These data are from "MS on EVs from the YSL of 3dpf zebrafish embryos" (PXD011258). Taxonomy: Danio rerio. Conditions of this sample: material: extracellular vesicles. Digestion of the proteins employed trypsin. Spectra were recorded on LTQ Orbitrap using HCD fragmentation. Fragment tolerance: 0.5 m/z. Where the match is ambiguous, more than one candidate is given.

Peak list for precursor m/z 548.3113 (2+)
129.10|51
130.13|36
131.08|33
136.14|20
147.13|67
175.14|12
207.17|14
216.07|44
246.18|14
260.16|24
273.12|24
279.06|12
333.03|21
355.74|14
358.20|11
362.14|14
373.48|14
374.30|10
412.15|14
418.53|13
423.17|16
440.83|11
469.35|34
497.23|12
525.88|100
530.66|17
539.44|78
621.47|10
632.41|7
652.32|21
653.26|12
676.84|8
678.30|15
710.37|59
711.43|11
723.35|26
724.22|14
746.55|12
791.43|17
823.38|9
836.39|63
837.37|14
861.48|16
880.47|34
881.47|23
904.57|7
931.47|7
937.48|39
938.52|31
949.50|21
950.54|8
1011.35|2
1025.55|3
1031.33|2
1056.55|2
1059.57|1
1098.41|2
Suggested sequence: [Carbamidomethyl]-TGGIHEALLK (55%)
Interpreted peaks:
| m/z | ion |
|---|---|
| 129.10 | y_1-H2O+ |
| 147.13 | y_1+ |
| 216.07 | b_2+ |
| 260.16 | y_2+ |
| 273.12 | b_3+ |
| 355.74 | y_6++ |
| 358.20 | a_4+ |
| 362.14 | b_7++ |
| 412.15 | y_7++ |
| 440.83 | y_8++ |
| 469.35 | y_9++ |
| 539.44 | p-H2O++ |
| 652.32 | b_6+ |
| 653.26 | b_6+ M+1 |
| 710.37 | y_6+ |
| 711.43 | y_6+ M+1 |
| 723.35 | b_7+ |
| 724.22 | b_7+ M+1 |
| 823.38 | y_7+ |
| 836.39 | b_8+ |
| 837.37 | b_8+ M+1 |
| 880.47 | y_8+ |
| 881.47 | y_8+ M+1 |
| 931.47 | b_9-H2O+ |
| 937.48 | y_9+ |
| 949.50 | b_9+ |
| 950.54 | b_9+ M+1 |